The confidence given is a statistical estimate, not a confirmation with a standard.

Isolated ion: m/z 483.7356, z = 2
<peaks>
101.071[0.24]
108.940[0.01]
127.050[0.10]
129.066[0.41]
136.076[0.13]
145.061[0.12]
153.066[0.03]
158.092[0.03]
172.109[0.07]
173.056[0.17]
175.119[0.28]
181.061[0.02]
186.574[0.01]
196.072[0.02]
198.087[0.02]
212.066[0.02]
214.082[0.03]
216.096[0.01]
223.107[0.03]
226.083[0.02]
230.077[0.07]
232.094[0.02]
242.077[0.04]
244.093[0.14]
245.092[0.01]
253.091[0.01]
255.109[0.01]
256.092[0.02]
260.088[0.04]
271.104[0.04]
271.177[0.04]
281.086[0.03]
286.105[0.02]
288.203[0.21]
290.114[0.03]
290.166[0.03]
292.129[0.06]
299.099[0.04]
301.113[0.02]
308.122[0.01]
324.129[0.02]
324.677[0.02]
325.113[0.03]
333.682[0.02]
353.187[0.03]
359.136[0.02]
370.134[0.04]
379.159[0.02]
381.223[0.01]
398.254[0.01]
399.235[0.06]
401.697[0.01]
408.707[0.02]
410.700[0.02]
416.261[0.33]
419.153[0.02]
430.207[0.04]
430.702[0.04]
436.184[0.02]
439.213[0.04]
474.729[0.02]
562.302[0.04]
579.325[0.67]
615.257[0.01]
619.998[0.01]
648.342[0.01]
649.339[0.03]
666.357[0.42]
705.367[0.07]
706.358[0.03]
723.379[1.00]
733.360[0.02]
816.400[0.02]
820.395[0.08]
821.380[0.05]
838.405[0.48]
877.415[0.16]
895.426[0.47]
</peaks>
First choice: AGDGSYQLR 0.99
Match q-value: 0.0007
Termini: one end was not made by the enzyme
Residues the ladder does not order: none
Assignments: a2 (101.07), internal-GS-H2O (127.05), b2 (129.07), imm. Y (136.08), internal-GS (145.06), y1-NH3 (158.09), internal-GD (173.06), y1 (175.12), a3 (216.10), b3-H2O (226.08), internal-GDG (230.08), internal-DGS-H2O (242.08), b3 (244.09), internal-DGS (260.09), y2-NH3 (271.18), y2 (288.20), internal-GSY-H2O (290.11), y4²⁺ (290.17), internal-YQ (292.13), b4 (301.11), internal-GSY (308.12), y5-H2O²⁺ (324.68), y5²⁺ (333.68), y6-H2O²⁺ (353.19), b5-H2O (370.13), internal-SYQ (379.16), y3-H2O (398.25), y3-NH3 (399.24), y7-H2O²⁺ (410.70), y3 (416.26), internal-GSYQ (436.18), y8-H2O²⁺ (439.21), precursor-H2O²⁺ (474.73), y4-NH3 (562.30), y4 (579.33), y5-H2O (648.34), y5 (666.36), y6-H2O (705.37), y6-NH3 (706.36), y6 (723.38), y7-H2O (820.40), y7-NH3 (821.38), y7 (838.41), y8-H2O (877.42), y8 (895.43)

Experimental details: For digestion, trypsin was used. Spectra were acquired by HCD fragmentation; the instrument was Q Exactive.